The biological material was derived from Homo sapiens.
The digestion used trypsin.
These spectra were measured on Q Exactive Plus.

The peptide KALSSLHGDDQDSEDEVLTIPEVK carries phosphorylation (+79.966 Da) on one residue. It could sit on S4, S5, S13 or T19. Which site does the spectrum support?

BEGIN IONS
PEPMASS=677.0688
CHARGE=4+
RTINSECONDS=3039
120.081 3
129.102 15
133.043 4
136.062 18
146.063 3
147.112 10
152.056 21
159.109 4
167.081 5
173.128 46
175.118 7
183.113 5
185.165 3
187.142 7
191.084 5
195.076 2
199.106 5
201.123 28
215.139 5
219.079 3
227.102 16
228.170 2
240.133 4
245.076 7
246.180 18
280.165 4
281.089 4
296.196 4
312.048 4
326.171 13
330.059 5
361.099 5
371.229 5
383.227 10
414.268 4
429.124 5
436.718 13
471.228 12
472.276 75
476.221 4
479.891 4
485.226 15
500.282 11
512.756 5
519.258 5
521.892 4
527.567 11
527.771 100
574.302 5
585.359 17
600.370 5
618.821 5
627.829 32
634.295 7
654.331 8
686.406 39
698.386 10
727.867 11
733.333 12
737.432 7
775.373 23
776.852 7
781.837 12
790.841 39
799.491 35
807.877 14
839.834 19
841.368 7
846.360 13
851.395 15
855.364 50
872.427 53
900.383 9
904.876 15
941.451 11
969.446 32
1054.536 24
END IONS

S13, not T19, is consistent with y6 at 686.406, y7 at 799.491 and b15^2+ at 839.834. A fit to b10^2+ at 512.756, b12^2+ at 634.295 and b7 at 737.432 is obtained with S13 and not with S5. The evidence from b10^2+ at 512.756, b12^2+ at 634.295 and b7 at 737.432 fits S13 and not S4. The site is S13, that is, KALSSLHGDDQDS[Phospho]EDEVLTIPEVK.

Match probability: 99%
Matched peaks: 129.102: y1-18, 147.112: y1, 183.113: b2-17, 228.170: y2-18, 246.180: y2, 296.196: b3-17, 326.171: internal PEV, 383.227: b4-17, 472.276: y4, 512.756: b10^2+, 585.359: y5, 600.370: b6, 627.829: y11-17^2+, 634.295: b12^2+, 686.406: y6, 733.333: b14-98^2+, 737.432: b7, 790.841: b15-98^2+, 799.491: y7, 839.834: b15^2+, 855.364: b16-98^2+